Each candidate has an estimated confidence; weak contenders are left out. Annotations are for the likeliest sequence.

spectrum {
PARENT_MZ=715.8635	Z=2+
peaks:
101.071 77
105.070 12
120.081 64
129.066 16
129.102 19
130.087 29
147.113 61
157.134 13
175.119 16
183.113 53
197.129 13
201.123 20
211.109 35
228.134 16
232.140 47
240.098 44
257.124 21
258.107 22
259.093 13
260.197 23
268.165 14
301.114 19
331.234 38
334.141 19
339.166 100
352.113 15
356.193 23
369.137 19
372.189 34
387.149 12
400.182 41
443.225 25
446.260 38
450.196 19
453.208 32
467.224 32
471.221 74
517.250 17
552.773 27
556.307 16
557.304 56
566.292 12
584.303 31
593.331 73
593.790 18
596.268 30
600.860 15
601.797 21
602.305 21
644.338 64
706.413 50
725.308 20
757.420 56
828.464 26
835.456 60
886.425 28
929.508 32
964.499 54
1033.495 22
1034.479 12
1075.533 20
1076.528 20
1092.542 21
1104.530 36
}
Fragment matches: 147.113 y1 +K | 260.197 y2 +I | 331.234 y3 +A | 446.260 y4 +D | 593.331 y5 +F | 706.413 y6 +I | 835.456 y7 +E | 964.499 y8 +E | 211.109 b2 +(pyro)-QV | 339.166 b3 +Q | 467.224 b4 +Q | 596.268 b5 +E | 725.308 b6 +E | 129.102 y1-H2O | 130.087 y1-NH3 | 1075.533 y9-NH3 | 450.196 b4-NH3 | 183.113 a2 | 228.134 int VQ | 240.098 int QE-H2O | 257.124 int QQ | 258.107 int QE | 259.093 int EE | 334.141 int FDA | 356.193 int VQQ | 387.149 int QEE | 101.071 Q immonium | 120.081 F immonium | 1076.528 y9-NH3 iso1
Possible sequences:
1. (pyro)-QVQQEEIFDAIK, very strong, 99%
PTMs: cyclisation to pyroglutamate on the N-terminus
Calculated monoisotopic mass: 1429.7089 Da
Mass error: +2.5 ppm
Share of listed intensity explained: 53%
Source protein: DNA-directed RNA polymerase subunit beta' (rpoC, Q2SU20)
Residues: 10-21
Protein's organism: Burkholderia thailandensis
Order not fixed by the main ion series: Q1-V2

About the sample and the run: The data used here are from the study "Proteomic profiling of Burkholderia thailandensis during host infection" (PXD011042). Species listed for the study: Homo sapiens and Burkholderia thailandensis. Sample conditions: extract: total lysate (input); fraction: gel band 9. Proteolytic enzyme: trypsin. Measured on Q Exactive.